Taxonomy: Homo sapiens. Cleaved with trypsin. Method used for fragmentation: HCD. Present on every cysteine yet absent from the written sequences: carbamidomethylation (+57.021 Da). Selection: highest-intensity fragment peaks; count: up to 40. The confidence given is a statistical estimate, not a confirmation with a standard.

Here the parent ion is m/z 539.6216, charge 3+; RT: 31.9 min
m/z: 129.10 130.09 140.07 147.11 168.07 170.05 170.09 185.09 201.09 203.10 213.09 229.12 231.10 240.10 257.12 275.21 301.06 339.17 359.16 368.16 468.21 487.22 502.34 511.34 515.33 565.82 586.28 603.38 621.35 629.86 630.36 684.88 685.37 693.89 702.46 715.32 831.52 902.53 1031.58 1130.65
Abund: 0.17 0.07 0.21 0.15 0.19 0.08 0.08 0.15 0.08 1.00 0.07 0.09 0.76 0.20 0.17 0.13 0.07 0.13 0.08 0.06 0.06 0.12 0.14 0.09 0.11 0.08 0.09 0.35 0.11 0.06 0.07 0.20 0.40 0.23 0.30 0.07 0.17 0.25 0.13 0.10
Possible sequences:
* TQ[Deamidated]QQVEAEVTNIKK (confident, 99%)
Precursor mass error: +0.8 ppm
Intensity explained: 78%
Backbone bonds with an ion: 10 of 13
Protein match: COP9 signalosome complex subunit 7b (COPS7B, Q9H9Q2)
Protein's organism: Homo sapiens
Precursor neutral mass: 1615.843 Da
Residues whose order the peaks leave open: T1-Q2, A7-E8, N11-I12
Marked peaks: y1-18 = 129.10 | y1-17 = 130.09 | y1 = 147.11 | internal-EA = 201.09 | a2 = 203.10 | b2-18 = 213.09 | internal-VE = 229.12 | b2 = 231.10 | internal-QQ = 257.12 | y2 = 275.21 | b3 = 359.16 | b4 = 487.22 | y4 = 502.34 | y10^2 = 565.82 | b5 = 586.28 | y5 = 603.38 | y11-17^2 = 621.35 | y11^2 = 629.86 | y11^2 M+1 = 630.36 | y12-18^2 = 684.88 | y12-17^2 = 685.37 | y12^2 = 693.89 | y6 = 702.46 | b6 = 715.32 | y8 = 902.53 | y9 = 1031.58 | y10 = 1130.65